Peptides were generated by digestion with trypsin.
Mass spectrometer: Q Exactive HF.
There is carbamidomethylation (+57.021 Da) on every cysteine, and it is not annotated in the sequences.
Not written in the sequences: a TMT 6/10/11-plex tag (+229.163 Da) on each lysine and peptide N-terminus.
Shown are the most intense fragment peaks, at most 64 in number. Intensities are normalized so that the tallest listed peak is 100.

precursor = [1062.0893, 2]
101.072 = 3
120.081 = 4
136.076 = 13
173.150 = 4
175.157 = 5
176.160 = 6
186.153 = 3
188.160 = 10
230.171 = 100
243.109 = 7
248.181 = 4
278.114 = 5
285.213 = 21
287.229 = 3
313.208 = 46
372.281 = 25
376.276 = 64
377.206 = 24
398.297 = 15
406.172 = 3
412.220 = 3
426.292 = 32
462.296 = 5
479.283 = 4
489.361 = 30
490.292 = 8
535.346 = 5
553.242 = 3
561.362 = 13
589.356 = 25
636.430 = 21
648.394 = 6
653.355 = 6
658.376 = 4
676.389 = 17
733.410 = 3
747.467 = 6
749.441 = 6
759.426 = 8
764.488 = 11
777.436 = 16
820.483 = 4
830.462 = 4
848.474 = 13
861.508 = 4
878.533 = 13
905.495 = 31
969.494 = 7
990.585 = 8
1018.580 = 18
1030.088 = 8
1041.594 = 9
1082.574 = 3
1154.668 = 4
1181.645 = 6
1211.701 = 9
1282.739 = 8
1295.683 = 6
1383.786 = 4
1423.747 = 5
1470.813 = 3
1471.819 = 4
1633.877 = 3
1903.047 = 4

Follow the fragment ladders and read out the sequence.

From precursor m/z 1062.0893 and charge 2+, the neutral mass comes to 2122.164 Da.

y series, C-terminal residue first, counted from water plus a proton (19.018):
y1 376.276: +357.258 = K(+229.16)
y2 489.361: +113.085 = L/I
y3 636.430: +147.069 = F
y4 764.488: +128.058 = Q
y5 878.533: +114.045 = N
y6 1041.594: +163.061 = Y
y8 1211.701: +170.107 = a mass that would fit A + V, or G + L/I
y9 1282.739: +71.038 = A
y10 1383.786: +101.047 = T
y11 1470.813: +87.027 = S
y12 1633.877: +163.064 = Y
Step from the final y ion to the whole peptide (MH+): 489.29 = a mass that would fit L/I + M(+15.99), or P + Y, after taking off the terminal +229.16

With a proton (1.007) as the starting point, the b ladder from the N-terminus reads:
b1 377.206: +376.199 = M(+15.99) with the terminal +229.16
b2 490.292: +113.086 = L/I
b3 653.355: +163.063 = Y
b ion 969.494: +316.139 = a mass that would fit C(+57.02) + R
b ion 1082.574: +113.080 = L/I

Between the cleavages of b 969.494 and y 1211.701, by the precursor mass: 57.02 = G

With a calculated mass of 2122.154 Da, M[Oxidation]IYSTAGLYNQFIK is the matched peptide. These steps cannot tell L from I.

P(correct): 99%
Labelled peaks: [(230.17, "whole tag"), (376.28, "y1"), (426.29, "b2-CH4SO"), (905.50, "b7-CH4SO"), (489.36, "y2"), (589.36, "b3-CH4SO"), (377.21, "b1"), (636.43, "y3"), (1018.58, "b8-CH4SO"), (676.39, "b4-CH4SO"), (777.44, "b5-CH4SO"), (136.08, "immonium Y"), (878.53, "y5"), (848.47, "b6-CH4SO"), (764.49, "y4"), (1041.59, "y6"), (1211.70, "y8"), (1030.09, "precursor-CH4SO 2+"), (490.29, "b2"), (1282.74, "y9"), (969.49, "b7"), (1181.65, "b9-CH4SO"), (747.47, "y4-NH3"), (653.36, "b3"), (1295.68, "b10-CH4SO"), (462.30, "a2"), (1423.75, "b11-CH4SO"), (1383.79, "y10"), (120.08, "immonium F"), (1471.82, "y11 13C"), (861.51, "y5-NH3"), (1082.57, "b8"), (406.17, "internal-YNQ"), (1470.81, "y11"), (1633.88, "y12"), (553.24, "internal-YNQF"), (101.07, "immonium Q")]